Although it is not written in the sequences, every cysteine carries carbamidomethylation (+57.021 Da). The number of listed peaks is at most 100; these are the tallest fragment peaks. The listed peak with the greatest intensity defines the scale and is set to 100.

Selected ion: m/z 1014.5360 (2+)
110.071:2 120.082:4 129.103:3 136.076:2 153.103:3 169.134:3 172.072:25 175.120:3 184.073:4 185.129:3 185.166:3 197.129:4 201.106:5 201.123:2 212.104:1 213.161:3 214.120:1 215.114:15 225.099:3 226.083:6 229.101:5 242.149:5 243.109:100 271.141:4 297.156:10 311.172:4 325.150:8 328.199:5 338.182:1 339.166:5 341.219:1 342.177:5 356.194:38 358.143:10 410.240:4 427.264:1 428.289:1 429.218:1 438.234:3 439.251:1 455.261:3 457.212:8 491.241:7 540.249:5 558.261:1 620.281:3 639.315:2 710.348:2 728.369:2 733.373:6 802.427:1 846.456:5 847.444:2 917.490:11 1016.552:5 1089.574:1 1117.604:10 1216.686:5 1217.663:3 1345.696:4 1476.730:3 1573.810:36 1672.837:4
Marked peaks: 175.120 = y1, 491.241 = y4, 620.281 = y5, 733.373 = y6, 846.456 = y7, 917.490 = y8, 1016.552 = y9, 1117.604 = y10, 1216.686 = y11, 1345.696 = y12, 1573.810 = y14, 172.072 = b2, 243.109 = b3, 356.194 = b4, 455.261 = b5, 225.099 = b3-H2O, 226.083 = b3-NH3, 338.182 = b4-H2O, 339.166 = b4-NH3, 438.234 = b5-NH3, 215.114 = a3, 328.199 = a4, 427.264 = a5, 169.134 = internal-VP-CO, 185.129 = internal-AI, 185.166 = internal-IV-CO, 197.129 = internal-VP, 201.106 = internal-PM-CO, 201.123 = internal-VT, 213.161 = internal-IV, 229.101 = internal-PM, 242.149 = internal-GAI, 341.219 = internal-GAIV, 358.143 = internal-PME, 457.212 = internal-VPME, 558.261 = internal-PMEVT
Peptide: NGAIVPMEVTVALLENAMR (very strong, 99%)
Formula: C87H150N24O27S2
Calculated monoisotopic mass: 2027.0544 Da
Precursor error: +1.5 ppm
Explained intensity: 81%
Stretches of unproven order: N1-G2, P6-M7, N16-M18

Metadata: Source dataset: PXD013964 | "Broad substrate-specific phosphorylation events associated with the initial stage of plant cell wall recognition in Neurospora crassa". This sample is of Neurospora crassa origin. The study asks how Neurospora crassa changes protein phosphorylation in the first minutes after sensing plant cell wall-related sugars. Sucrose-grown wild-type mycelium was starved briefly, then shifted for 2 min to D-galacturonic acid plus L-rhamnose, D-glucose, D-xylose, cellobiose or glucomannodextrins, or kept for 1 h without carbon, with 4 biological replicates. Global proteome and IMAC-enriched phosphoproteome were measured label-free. Conditions of this sample: strain: FGSC 2489; genotype: wild type; medium: Vogel's salts, pre-grown on 2% sucrose; treatment: cellobiose; dose: 0.5%; time: 2 minute. The digest was prepared with trypsin. Spectra were acquired on Q Exactive.